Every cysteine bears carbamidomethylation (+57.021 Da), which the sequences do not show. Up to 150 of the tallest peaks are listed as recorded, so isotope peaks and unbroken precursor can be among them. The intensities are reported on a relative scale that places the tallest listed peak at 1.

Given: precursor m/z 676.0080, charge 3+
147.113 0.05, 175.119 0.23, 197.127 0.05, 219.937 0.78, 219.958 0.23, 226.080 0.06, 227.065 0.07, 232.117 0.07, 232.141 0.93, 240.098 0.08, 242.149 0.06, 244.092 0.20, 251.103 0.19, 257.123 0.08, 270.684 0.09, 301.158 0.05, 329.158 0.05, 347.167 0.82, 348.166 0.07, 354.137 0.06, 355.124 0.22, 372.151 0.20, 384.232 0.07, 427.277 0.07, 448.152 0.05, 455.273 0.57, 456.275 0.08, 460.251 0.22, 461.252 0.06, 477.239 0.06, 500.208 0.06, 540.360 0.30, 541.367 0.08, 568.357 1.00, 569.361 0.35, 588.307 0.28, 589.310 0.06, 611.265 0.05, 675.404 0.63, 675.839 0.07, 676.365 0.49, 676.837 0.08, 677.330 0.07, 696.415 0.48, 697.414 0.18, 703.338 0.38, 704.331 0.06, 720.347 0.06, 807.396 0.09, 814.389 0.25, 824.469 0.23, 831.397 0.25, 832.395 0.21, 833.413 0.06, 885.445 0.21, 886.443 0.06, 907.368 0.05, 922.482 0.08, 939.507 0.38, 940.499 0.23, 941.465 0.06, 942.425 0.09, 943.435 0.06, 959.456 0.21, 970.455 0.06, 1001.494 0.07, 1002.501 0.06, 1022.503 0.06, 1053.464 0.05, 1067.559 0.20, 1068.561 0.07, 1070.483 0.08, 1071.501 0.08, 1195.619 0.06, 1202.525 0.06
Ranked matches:
  RLNAIQQDQQQDQLN(deam)GR - confident, 99%
Modified residues: deamidation on N15; Chemical formula: C81H136N30O31; Calculated monoisotopic mass: 2024.9988 Da; Error: +1.7 ppm; Matched intensity: 63%; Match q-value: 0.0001; Protein match: Fat-body protein 1 (Fbp1, Q04691); Residues: 414-430; Measured neutral mass: 2025.002 Da; Residues whose order the peaks leave open: R1-N3
Peak assignments: y1 at 175.119, y2 at 232.141, internal-IQ at 242.149, internal-QD at 244.092, internal-QQ at 257.123, y3-18 at 329.158, y3 at 347.167, internal-QQD at 372.151, b3 at 384.232, a4 at 427.277, b4 at 455.273, b4 isotope at 456.275, y4 at 460.251, y4 isotope at 461.252, internal-QQDQ at 500.208, a5 at 540.360, a5 isotope at 541.367, b5 at 568.357, b5 isotope at 569.361, y5 at 588.307, y5 isotope at 589.310, b6 at 696.415, b6 isotope at 697.414, y6 at 703.338, b7 at 824.469, y7 at 831.397, y7 isotope at 832.395, b8-17 at 922.482, b8 at 939.507, y8-17 at 942.425, y8-17 isotope at 943.435, y8 at 959.456, b9 at 1067.559, b9 isotope at 1068.561, y9-17 at 1070.483, b10 at 1195.619

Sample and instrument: Sample origin: Drosophila melanogaster. The sample: material: flight muscle. The peptides come from proteins digested with trypsin. Peptides were fragmented with HCD and the spectra were recorded on Q Exactive HF.